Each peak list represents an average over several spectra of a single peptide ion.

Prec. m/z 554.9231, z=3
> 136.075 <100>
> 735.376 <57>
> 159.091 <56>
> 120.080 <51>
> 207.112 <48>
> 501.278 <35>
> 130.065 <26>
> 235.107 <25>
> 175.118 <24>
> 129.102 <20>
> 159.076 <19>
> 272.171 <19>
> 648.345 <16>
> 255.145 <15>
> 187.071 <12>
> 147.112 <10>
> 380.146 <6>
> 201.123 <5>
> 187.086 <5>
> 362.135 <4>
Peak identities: 175.12 y1 +R, 272.17 y2 +P, 501.28 y4 +TQ, 648.35 y5 +F, 735.38 y6 +S, 235.11 b2 +YA, 255.15 y2-NH3, 207.11 a2, 362.14 int(YTD-H2O), 380.15 int(YTD), 120.08 immonium F, 136.08 immonium Y, 159.09 immonium W
Sequence: YAYTDWQSFTQPR
How sure: 0.99
PTMs: none
Calculated monoisotopic mass: 1661.7474 Da
Matched intensity: 82%
Protein: Desmocollin-1 (DSC1, Q08554)
Species: Homo sapiens

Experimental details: Taxonomy: Homo sapiens. Ions fragmented via HCD.